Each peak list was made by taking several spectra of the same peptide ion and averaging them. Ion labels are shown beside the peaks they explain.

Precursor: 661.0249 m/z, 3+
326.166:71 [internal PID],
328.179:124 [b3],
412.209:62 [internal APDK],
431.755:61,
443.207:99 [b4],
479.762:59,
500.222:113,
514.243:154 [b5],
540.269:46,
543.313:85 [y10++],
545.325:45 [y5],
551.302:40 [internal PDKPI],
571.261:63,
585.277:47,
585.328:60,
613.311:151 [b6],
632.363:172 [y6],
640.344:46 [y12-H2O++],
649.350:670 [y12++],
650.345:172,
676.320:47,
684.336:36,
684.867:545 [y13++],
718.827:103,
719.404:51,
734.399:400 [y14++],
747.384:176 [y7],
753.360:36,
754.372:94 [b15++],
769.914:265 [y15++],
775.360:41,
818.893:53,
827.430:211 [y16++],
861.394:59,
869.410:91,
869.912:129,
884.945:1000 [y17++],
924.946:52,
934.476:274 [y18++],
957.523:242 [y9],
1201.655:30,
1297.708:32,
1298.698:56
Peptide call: IVDDAVAPDKPIDSAVLSR
Assignment confidence: confident
Modifications: none; Molecular formula: C86H145N23O30; Backbone bonds with an ion: 13 of 18

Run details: Organism of origin: Zea mays. Frag. method: CID.